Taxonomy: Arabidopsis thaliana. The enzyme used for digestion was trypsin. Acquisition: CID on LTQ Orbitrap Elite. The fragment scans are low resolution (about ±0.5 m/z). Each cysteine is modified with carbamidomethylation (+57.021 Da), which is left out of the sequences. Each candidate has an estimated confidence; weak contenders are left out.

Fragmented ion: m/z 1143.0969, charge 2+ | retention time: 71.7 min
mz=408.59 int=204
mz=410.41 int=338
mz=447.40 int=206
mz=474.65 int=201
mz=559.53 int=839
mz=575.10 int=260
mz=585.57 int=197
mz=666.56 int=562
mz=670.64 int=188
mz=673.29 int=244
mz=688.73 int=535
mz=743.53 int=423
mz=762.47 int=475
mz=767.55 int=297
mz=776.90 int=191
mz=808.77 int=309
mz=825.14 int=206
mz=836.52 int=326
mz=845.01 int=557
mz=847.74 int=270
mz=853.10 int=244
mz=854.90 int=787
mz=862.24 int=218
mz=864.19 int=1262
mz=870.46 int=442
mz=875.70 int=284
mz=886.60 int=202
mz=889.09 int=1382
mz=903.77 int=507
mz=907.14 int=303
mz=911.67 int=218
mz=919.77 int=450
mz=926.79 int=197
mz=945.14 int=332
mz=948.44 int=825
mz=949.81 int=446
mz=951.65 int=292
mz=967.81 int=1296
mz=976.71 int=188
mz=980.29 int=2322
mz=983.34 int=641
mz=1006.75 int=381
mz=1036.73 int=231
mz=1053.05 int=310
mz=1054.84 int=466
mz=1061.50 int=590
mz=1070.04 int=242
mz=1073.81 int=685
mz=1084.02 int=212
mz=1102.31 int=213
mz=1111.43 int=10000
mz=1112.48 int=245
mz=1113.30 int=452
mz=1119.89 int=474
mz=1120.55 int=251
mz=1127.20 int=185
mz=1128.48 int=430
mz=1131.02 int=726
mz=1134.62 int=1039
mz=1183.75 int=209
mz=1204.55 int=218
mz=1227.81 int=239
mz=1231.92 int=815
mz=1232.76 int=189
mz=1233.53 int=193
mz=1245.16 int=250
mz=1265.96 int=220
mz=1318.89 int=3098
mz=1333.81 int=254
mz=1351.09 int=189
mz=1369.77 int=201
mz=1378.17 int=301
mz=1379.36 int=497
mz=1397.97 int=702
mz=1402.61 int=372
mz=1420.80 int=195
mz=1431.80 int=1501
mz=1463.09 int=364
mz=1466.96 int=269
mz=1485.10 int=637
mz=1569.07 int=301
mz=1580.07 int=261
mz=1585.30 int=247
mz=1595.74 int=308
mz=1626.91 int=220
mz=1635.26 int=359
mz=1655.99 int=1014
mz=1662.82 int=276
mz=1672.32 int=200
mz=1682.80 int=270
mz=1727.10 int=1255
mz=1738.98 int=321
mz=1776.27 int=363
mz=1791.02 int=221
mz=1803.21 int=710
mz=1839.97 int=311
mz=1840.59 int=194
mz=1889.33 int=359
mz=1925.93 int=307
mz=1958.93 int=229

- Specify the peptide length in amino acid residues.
  24 residues in total.

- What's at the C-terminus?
  K, that is, lysine.

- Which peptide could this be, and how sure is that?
  VGVAGVM(+15.99)SHISTGGGASLELLEGK (prob. 99%)

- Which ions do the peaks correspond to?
  559.53 y5
670.64 y6-H2O
688.73 y6
836.52 b9-H2O
864.19 b19(2+)
949.81 b10-H2O
967.81 b10
980.29 y20(2+)
1036.73 b11-H2O
1054.84 b11
1073.81 y11
1231.92 y13
1232.76 y13 iso1
1318.89 y14
1397.97 b16
1431.80 y15
1466.96 b17-H2O
1485.10 b17
1569.07 y16
1580.07 b18-H2O
1655.99 y17
1727.10 b19
1803.21 y18